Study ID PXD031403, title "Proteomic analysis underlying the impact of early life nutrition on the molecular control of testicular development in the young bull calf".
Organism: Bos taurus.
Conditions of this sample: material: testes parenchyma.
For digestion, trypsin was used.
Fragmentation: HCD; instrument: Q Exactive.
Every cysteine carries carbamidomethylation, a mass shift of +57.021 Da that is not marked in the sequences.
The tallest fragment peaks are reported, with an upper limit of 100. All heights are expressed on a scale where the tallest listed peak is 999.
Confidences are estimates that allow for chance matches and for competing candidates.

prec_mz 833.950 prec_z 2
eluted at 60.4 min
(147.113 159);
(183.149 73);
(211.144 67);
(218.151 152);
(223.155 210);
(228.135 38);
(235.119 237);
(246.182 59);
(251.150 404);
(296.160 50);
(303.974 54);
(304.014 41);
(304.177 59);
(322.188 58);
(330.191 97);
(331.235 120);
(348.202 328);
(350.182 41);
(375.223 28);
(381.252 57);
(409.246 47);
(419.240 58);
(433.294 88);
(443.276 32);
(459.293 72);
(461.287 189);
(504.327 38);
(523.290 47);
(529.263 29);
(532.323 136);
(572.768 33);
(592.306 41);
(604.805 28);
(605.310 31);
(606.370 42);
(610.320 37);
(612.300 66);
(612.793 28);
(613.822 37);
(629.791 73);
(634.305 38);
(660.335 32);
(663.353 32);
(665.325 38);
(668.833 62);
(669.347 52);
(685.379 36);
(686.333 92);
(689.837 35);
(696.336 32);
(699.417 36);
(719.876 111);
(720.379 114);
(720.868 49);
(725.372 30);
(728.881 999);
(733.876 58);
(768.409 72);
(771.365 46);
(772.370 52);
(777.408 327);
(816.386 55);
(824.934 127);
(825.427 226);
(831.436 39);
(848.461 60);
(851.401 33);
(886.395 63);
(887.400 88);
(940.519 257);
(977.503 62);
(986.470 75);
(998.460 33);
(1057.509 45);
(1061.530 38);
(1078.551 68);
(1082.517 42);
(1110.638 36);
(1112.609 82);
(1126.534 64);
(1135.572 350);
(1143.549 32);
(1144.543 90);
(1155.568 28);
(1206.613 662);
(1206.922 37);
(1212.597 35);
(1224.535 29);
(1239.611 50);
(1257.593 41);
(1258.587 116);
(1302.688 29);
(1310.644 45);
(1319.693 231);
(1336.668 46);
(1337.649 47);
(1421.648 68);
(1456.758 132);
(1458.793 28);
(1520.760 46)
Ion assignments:
y(1): 147.113
a(2): 183.149
b(2): 211.144
y(2): 218.151
internal HL-CO: 223.155
internal PH: 235.119
internal HL: 251.150
internal HLA: 322.188
b(3)-H2O: 330.191
y(3): 331.235
b(3): 348.202
internal PHLA: 419.240
a(4): 433.294
b(4)-H2O: 443.276
y(4): 459.293
b(4): 461.287
a(5): 504.327
b(5): 532.323
b(11)^2: 604.805
b(11)^2 isotope: 605.310
y(5): 606.370
b(12)^2: 668.833
y(13)-H2O^2: 719.876
y(13)-H2O^2 isotope: 720.379
b(13)^2: 725.372
y(13)^2: 728.881
y(14)-H2O^2: 768.409
y(14)^2: 777.408
precursor-H2O^2: 824.934
precursor-NH3^2: 825.427
y(7)-NH3: 831.436
y(7): 848.461
y(8): 977.503
b(10): 1061.530
y(9): 1078.551
y(10): 1135.572
y(11): 1206.613
y(12)-NH3: 1302.688
y(12): 1319.693
b(12): 1336.668
y(13): 1456.758
b(14): 1520.760
Possible sequences:
* IPHLAGTEQNFQLAK (almost certain)
Mods: none
Chemical formula: C75H119N21O22
Matched intensity: 68%
Cleavages seen: 13 of 14
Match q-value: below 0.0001
Source protein: glutamate carboxypeptidase II (FOLH1, F1MUP1)
Residues: 80-94
Protein's organism: Bos taurus
Order not fixed by the main ion series: Q9-N10